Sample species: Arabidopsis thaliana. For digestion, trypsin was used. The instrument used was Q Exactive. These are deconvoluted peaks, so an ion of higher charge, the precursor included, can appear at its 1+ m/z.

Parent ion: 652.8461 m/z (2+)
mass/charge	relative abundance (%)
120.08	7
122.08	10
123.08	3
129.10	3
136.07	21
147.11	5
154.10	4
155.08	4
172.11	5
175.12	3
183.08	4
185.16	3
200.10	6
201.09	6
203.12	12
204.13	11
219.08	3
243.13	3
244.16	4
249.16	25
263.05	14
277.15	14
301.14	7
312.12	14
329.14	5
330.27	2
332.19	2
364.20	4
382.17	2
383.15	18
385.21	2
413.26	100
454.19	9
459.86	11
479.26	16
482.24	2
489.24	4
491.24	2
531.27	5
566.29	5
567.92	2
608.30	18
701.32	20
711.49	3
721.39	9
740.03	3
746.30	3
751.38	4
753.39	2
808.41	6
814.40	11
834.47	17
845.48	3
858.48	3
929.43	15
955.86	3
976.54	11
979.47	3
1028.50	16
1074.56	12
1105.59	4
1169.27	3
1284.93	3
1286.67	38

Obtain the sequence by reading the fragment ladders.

Given a precursor m/z of 652.8461 and a charge of 2+, the neutral mass equals 1303.678 Da.

The y ions, taken from the C-terminus, build up from water plus a proton (19.018):
y1 147.11: +128.09 = K
y2 204.13: +57.02 = G
y3 332.19: +128.06 = Q
y4 479.26: +147.07 = F
y5 608.30: +129.04 = E
y6 721.39: +113.09 = L/I
y7 834.47: +113.08 = L/I
y9 976.54: +142.07 = a mass that would fit A + A
y10 1105.59: +129.05 = E
MH+ exceeds the last y ion by 199.09, corresponding to a gap that fits A + Q (order open)

Start at 1.007 (a proton) and follow the b series from the N-terminus:
b2 200.10: +199.09 = a gap that fits A + Q (order open)
b3 329.14: +129.04 = E

What the steps support is [199.09 Da]E[142.07 Da]LLEFQGK; they leave the rest open. I and L are not distinguished.

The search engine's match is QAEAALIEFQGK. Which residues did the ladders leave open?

- QA: calculated 199.096, observed 199.09
- AA: calculated 142.074, observed 142.07
Peptide mass: 1303.677 Da (calculated).

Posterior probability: 99%
Annotated peaks:
147.11 y1
204.13 y2
332.19 y3
479.26 y4
608.30 y5
721.39 y6
834.47 y7
976.54 y9
1105.59 y10
200.10 b2
329.14 b3
129.10 y1-18
183.08 b2-17
312.12 b3-17
382.17 b4-18
383.15 b4-17
454.19 b5-17
566.29 b6-18
808.41 b8-18
172.11 a2
385.21 int(EAAL)
120.08 F immonium